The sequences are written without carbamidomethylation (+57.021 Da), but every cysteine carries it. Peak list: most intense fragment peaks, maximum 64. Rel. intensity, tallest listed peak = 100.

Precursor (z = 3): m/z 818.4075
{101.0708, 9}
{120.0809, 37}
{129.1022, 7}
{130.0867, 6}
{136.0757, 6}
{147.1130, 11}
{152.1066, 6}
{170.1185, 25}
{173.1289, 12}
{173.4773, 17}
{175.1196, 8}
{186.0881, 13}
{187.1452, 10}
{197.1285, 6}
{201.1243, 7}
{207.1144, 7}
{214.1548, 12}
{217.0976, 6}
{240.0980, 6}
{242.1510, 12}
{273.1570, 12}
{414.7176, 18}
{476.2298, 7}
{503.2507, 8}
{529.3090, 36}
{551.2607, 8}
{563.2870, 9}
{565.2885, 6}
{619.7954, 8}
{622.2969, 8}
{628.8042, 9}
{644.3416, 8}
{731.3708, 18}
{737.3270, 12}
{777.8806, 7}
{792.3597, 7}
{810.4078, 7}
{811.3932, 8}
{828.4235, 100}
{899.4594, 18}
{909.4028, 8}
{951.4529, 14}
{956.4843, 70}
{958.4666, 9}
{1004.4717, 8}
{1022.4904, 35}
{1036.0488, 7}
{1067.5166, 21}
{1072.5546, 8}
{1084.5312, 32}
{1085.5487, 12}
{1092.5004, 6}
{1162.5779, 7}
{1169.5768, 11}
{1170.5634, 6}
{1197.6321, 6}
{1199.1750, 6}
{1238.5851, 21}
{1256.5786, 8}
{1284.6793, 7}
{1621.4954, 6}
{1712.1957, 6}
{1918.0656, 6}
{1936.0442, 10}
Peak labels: Q immonium at 101.0708; F immonium at 120.0809; int SI-CO at 173.1289; y1 at 175.1196; int QG at 186.0881; int SI at 201.1243; int IQ-CO at 214.1548; int IQ at 242.1510; y8++ at 414.7176; b8++ at 476.2298; y5 at 529.3090; b5 at 551.2607; b11-H2O++ at 619.7954; b6 at 622.2969; b11++ at 628.8042; y6 at 644.3416; y7 at 731.3708; b7 at 737.3270; b14++ at 777.8806; y8-H2O at 810.4078; y8-NH3 at 811.3932; y8 at 828.4235; y9 at 899.4594; b8 at 951.4529; y10 at 956.4843; b9-H2O at 1004.4717; b9 at 1022.4904; y11-NH3 at 1067.5166; y11 at 1084.5312; b10 at 1169.5768; y22++ at 1170.5634; y12 at 1197.6321; b11-H2O at 1238.5851; b11 at 1256.5786; y13 at 1284.6793
Suggested sequence: LGDQHADK(+86.04)AFSIQGAPSDSGPLR (0.90)
Modifications: hydroxyisobutyrylation on K8
Chemical formula: C105H165N31O37
Monoisotopic mass: 2452.1983 Da
Mass error: +1.0 ppm
Intensity explained: 71%
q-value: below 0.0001
Measured neutral mass: 2452.201 Da
Order not fixed by the main ion series: G2-H5, S19-L22

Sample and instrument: The sample is from Mus musculus. Enzyme used for proteolysis: trypsin. The measurements used Q Exactive Plus as the mass spectrometer and HCD for fragmentation.